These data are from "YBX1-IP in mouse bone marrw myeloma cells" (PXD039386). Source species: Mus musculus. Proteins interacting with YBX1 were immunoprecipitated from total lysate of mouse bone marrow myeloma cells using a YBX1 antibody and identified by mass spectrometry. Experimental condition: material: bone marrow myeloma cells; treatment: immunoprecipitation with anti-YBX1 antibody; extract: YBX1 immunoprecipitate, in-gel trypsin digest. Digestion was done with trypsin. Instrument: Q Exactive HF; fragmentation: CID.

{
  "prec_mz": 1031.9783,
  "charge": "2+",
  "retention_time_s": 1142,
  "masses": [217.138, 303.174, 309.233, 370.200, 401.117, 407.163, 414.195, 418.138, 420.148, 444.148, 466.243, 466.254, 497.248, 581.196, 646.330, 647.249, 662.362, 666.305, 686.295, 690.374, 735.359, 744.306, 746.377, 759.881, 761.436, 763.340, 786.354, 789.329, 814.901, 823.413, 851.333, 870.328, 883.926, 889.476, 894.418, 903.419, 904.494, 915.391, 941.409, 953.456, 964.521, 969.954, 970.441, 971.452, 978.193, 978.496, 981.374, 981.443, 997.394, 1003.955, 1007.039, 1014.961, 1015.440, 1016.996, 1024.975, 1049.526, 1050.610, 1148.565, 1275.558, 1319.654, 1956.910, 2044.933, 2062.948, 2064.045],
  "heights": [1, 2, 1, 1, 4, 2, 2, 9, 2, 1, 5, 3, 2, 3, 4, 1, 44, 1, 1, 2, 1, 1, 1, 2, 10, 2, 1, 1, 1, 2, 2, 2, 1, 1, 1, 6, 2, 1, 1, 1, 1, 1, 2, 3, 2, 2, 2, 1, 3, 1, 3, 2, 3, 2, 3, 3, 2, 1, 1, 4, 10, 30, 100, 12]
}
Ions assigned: 303.17 = y2 +QR, 466.24 = y3 +Y, 662.36 = y5 +PV, 761.44 = y6 +V, 889.48 = y7 +Q, 1049.53 = y8 +C(cam), 1319.65 = y11 +GNV, 823.41 = y14^2+ +PTQ, 903.42 = y15^2+ +C(cam), 418.14 = b3 +QEC(cam), 744.31 = b6 +PTQ, 814.90 = y14-17^2+, 894.42 = y15-18^2+, 401.12 = b3-17, 997.39 = b9-17, 2062.95 = parent
Suggested sequence: QEC(cam)PTQGNVC(cam)QVPVYQR
Estimated confidence: 99%
Other contenders: none
Modifications: carbamidomethylation on C3 and carbamidomethylation on C10
Calculated monoisotopic mass: 2061.9360 Da
Intensity explained: 60%
Cleavages seen: 9 of 16
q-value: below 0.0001
Source protein: G-protein coupled receptor family C group 5 member D (Gprc5d, Q9JIL6)
Residues: 271-287
Protein's organism: Mus musculus
Precursor neutral mass: 2061.942 Da